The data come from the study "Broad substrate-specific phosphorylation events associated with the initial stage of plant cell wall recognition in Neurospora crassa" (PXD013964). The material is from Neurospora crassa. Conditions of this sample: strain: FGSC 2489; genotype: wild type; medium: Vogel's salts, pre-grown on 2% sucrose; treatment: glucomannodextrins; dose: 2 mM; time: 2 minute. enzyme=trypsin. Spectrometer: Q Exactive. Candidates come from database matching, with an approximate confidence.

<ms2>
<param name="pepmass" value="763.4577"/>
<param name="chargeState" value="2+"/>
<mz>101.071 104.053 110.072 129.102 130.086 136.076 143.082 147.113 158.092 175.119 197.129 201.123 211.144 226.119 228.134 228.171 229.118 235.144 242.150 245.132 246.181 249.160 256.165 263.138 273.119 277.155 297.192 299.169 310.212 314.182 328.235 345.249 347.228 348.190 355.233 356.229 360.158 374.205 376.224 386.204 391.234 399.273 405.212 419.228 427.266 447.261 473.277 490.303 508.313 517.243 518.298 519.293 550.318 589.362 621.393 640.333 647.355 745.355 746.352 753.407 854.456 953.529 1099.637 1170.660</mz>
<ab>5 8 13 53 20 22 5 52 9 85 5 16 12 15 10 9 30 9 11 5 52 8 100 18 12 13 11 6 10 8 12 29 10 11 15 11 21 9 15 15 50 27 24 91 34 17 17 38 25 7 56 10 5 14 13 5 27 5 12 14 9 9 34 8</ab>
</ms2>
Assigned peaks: y1-H2O (129.10) | y1-NH3 (130.09) | y1 (147.11) | b3-NH3 (226.12) | y2-H2O (228.17) | y2 (246.18) | a4 (328.24) | y3 (347.23) | b4 (356.23) | a5 (399.27) | b5 (427.27) | y10^2+ (550.32) | y5 (589.36) | y10 (1099.64) | y11 (1170.66)
Best hit: KGGLAPAKVDELTVK
Confidence: 90%
Mods: none
Chemical formula: C68H120N18O21
Mass error: +8.7 ppm
Matched intensity: 27%
Cleavages seen: 6 of 14
Source protein: Protein disulfide-isomerase erp38 (erp38, Q92249)
Protein's organism: Neurospora crassa
Observed mass: 1524.901 Da
Order taken from the database: K1-L4, P6-D10, E11-L12